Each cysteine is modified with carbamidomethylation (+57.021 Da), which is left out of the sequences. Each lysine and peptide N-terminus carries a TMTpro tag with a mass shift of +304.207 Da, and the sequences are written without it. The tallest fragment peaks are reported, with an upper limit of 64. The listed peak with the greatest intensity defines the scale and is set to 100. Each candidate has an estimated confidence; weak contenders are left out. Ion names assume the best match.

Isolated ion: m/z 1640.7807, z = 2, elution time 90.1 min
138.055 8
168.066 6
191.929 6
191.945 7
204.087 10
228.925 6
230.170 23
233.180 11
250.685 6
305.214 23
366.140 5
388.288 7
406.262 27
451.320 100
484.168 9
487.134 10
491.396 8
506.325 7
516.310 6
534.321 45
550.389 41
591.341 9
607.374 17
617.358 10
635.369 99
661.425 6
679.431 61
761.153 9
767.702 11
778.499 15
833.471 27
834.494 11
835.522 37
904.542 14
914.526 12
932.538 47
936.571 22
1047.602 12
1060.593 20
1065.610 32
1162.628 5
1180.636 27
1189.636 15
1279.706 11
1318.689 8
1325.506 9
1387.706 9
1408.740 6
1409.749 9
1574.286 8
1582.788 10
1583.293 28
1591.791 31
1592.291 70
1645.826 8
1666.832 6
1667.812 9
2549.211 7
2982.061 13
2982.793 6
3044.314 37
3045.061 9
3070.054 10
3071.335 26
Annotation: 451.320 is y1, 550.389 is y2, 679.431 is y3, 778.499 is y4, 835.522 is y5, 936.571 is y6, 1065.610 is y7, 1180.636 is y8, 1279.706 is y9, 1408.740 is y10, 1666.832 is y12, 406.262 is b1, 534.321 is b2, 635.369 is b3, 833.471 is b5, 932.538 is b6, 1060.593 is b7, 1189.636 is b8, 1318.689 is b9, 661.425 is y3-H2O, 1047.602 is y7-H2O, 1162.628 is y8-H2O, 516.310 is b2-H2O, 617.358 is b3-H2O, 914.526 is b6-H2O, 1387.706 is b10-H3PO4, 506.325 is a2, 607.374 is a3, 904.542 is a6, 1591.791 is prec-H3PO4^2, 305.214 is whole tag, 1409.749 is y10 M+1, 1592.291 is prec-H3PO4^2 M+1
Best candidate: TQTPTVQEES[Phospho]EEEEVDETGVEVK (99%)
Molecular formula: C122[13C]14H221N28[15N]4O58P; Theoretical neutral mass: 3279.5416 Da; Matched intensity: 72%; Protein's organism: Mus musculus; Precursor neutral mass: 3279.547 Da; Peptide ends: one end was not made by the enzyme

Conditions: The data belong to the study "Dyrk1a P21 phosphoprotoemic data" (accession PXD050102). Derived from Mus musculus. The sample: material: whole brain; time: postnatal day 21; extract: phosphopeptide immunoaffinity enrichment. The protease used was trypsin. Fragmentation: HCD; instrument: Orbitrap Fusion.